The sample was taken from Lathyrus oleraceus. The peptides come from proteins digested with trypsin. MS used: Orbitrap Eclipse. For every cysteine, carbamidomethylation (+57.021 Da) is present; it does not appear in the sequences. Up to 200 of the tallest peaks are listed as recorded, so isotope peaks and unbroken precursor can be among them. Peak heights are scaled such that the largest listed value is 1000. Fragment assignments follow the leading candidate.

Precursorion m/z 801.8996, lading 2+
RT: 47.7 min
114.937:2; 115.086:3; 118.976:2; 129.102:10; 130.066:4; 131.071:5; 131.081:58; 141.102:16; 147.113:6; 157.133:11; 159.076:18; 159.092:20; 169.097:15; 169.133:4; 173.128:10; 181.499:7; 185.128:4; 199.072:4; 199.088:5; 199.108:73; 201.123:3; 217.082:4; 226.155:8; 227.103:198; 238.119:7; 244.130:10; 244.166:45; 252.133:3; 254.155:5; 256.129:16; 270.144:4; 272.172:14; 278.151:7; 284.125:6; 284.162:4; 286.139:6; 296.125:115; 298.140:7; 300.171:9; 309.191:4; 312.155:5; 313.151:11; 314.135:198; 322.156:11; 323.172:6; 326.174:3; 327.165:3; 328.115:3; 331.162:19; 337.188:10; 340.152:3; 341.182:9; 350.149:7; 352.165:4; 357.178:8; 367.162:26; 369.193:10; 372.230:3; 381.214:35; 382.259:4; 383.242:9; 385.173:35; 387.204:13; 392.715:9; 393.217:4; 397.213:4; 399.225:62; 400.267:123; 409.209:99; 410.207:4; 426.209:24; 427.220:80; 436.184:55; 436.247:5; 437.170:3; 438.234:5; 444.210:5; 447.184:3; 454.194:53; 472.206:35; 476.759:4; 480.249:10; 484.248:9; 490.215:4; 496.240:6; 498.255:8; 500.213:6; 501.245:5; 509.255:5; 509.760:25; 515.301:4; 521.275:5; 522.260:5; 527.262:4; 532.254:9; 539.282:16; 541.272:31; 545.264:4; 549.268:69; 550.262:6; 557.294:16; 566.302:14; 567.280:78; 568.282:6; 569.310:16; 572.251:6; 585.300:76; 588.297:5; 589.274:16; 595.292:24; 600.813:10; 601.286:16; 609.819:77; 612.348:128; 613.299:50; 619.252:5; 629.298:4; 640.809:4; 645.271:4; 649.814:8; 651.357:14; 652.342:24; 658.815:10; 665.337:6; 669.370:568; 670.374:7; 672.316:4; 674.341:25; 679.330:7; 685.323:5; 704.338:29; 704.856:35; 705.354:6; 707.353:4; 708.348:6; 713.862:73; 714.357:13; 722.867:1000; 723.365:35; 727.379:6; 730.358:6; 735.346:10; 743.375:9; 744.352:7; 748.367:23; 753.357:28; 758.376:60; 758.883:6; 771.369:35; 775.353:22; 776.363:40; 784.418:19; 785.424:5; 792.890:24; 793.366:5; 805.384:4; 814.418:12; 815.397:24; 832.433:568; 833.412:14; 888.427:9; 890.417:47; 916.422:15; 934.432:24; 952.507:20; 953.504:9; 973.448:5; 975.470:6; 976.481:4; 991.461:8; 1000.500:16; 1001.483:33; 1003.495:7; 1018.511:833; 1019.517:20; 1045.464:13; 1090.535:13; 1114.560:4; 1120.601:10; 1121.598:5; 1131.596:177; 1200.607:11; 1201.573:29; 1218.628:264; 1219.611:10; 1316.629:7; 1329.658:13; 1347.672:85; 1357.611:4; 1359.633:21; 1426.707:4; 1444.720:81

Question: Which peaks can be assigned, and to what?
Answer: 147.113 (y1), 244.166 (y2), 400.267 (y3), 612.348 (y5), 669.370 (y6), 832.433 (y7), 1018.511 (y8), 509.760 (y8++), 1131.596 (y9), 566.302 (y9++), 1218.628 (y10), 609.819 (y10++), 1347.672 (y11), 674.341 (y11++), 1444.720 (y12), 722.867 (y12++), 159.076 (b2), 256.129 (b3), 385.173 (b4), 472.206 (b5), 771.369 (b7), 934.432 (b8), 991.461 (b9), 1359.633 (b12), 129.102 (y1-H2O), 226.155 (y2-H2O), 382.259 (y3-H2O), 383.242 (y3-NH3), 651.357 (y6-H2O), 652.342 (y6-NH3), 814.418 (y7-H2O), 1000.500 (y8-H2O), 1001.483 (y8-NH3), 501.245 (y8-NH3++), 1114.560 (y9-NH3), 557.294 (y9-H2O++), 1200.607 (y10-H2O), 600.813 (y10-H2O++), 1329.658 (y11-H2O), 665.337 (y11-H2O++), 1426.707 (y12-H2O), 713.862 (y12-H2O++), 238.119 (b3-H2O), 367.162 (b4-H2O), 454.194 (b5-H2O), 567.280 (b6-H2O), 753.357 (b7-H2O), 916.422 (b8-H2O), 973.448 (b9-H2O), 131.081 (a2), 357.178 (a4), 444.210 (a5), 743.375 (a7), 792.890 (precursor-H2O++), 141.102 (internal AP-CO), 169.097 (internal AP), 173.128 (internal SI-CO), 199.072 (internal ES-H2O), 199.108 (internal PE-CO), 201.123 (internal SI), 217.082 (internal ES), 227.103 (internal PE), 296.125 (internal PES-H2O), 298.140 (internal APE), 300.171 (internal IW), 314.135 (internal PES), 322.156 (internal WY-CO), 350.149 (internal WY), 369.193 (internal SIW-H2O), 387.204 (internal SIW), 426.209 (internal GPDR), 427.220 (internal PESI), 613.299 (internal PESIW), 776.363 (internal PESIWY), 159.092 (immonium W), 568.282 (b6-H2O isotope), 670.374 (y6 isotope), 723.365 (y12++ isotope), 1019.517 (y8 isotope)

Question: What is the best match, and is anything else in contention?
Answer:
1) SAPESIWYGPDRPK - secure

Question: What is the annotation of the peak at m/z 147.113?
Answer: What appears at m/z 147.113 is y1, namely the last residue (K), charge 1+.